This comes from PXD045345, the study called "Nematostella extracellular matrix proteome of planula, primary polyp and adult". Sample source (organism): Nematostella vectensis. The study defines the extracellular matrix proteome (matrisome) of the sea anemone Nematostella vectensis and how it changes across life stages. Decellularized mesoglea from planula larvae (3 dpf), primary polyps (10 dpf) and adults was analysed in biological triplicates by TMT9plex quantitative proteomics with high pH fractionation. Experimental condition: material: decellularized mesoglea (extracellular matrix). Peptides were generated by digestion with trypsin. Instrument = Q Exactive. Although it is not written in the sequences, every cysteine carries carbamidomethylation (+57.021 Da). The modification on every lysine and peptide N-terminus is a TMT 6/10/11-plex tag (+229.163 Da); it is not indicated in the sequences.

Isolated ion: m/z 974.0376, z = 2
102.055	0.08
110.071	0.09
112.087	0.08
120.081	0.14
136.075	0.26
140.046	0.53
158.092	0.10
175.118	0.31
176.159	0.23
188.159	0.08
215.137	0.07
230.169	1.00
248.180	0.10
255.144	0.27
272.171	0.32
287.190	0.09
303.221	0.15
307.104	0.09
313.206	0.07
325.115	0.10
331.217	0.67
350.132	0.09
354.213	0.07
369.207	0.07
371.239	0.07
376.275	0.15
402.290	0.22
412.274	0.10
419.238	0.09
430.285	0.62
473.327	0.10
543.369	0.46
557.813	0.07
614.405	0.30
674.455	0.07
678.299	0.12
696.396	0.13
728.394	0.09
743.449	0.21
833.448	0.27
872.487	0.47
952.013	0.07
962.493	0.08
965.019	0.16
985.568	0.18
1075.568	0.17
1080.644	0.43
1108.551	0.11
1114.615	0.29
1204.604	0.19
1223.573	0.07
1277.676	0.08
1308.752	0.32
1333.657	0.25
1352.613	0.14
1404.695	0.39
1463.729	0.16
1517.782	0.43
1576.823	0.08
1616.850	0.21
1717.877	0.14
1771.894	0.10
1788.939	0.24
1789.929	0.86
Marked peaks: y1 +R at 175.118; y2 +P at 272.171; y3 +V at 371.239; y7 at 833.448; y8 +E at 962.493; y9 +I at 1075.568; y11 +EE at 1333.657; y12 +A at 1404.695; y13 +L at 1517.782; y14 +V at 1616.850; b1 +T at 331.217; b2 +V at 430.285; b3 +L at 543.369; b4 +A at 614.405; b5 +E at 743.449; b6 +E at 872.487; b7 +I at 985.568; b8 +E at 1114.615; b9 +Y at 1277.676; b11 +EG at 1463.729; b12 +I at 1576.823; y1-NH3 at 158.092; y2-NH3 at 255.144; y3-NH3 at 354.213; b2-H2O at 412.274; a1 at 303.221; a2 at 402.290; p-H2O²⁺ at 965.019; internal-YEG at 350.132; Imm-E at 102.055; Imm-R-NH3 at 112.087; Imm-Y at 136.075; whole tag at 230.169
ID: TVLAEEIEYEGIVPR
Certainty: 99%
Chemical formula: C85[13C]4H144N19[15N]O28
Monoisotopic mass: 1946.0563 Da
Share of listed intensity explained: 63%
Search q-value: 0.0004
Order not fixed by the main ion series: E10-G11